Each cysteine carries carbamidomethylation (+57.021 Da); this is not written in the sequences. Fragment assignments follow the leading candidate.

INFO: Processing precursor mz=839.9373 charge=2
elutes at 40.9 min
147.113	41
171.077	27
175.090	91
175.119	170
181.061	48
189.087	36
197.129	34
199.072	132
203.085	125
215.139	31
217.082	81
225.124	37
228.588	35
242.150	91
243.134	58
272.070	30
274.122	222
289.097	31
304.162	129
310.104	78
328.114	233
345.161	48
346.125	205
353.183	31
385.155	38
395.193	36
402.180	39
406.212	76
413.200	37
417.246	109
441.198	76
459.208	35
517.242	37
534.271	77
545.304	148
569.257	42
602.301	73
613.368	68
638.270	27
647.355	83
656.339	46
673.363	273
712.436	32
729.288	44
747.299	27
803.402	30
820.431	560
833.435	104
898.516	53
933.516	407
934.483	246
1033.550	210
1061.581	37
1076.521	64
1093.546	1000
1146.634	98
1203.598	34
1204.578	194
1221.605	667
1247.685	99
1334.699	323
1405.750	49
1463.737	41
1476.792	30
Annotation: y1 (147.113), a2 (175.090), b2 (203.085), b3 (274.122), b4 (345.161), int(LQC) (402.180), y3 (406.212), y4-NH3 (517.242), y4 (534.271), y5 (647.355), y6 (833.435), y7 (934.483), y8 (1033.550), y9 (1146.634), y10 (1247.685), y12 (1405.750), y13 (1476.792)
Proposed peptide: MAAASTLVTWLQCVK
Estimated confidence: 99%
Modified residues: only the fixed ones
Intensity explained: 22%
Bonds covered: 12 of 14
Protein's organism: Homo sapiens
Apparently also in the isolation window: ESELQCLFQQIER, charge 2, m/z 840.41; its peaks: y1 (175.119), b2 (217.082), y2 (304.162), b3 (346.125), y3 (417.246), b4 (459.208), y4 (545.304), y5 (673.363), b6 (747.299), y6 (820.431), y7 (933.516), y8 (1093.546), y9 (1221.605), y10 (1334.699), y11 (1463.737)

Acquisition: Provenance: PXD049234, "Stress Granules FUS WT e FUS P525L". The sample was prepared from Homo sapiens. Sample details: material: stress granule immunoprecipitate; genotype: FUS wild type; treatment: anti-GFP pull-down (GFP-G3BP1); stress: sodium arsenite 0.5 mM. Digestion was done with trypsin. Note that the data were acquired on Orbitrap Exploris 480 with HCD fragmentation.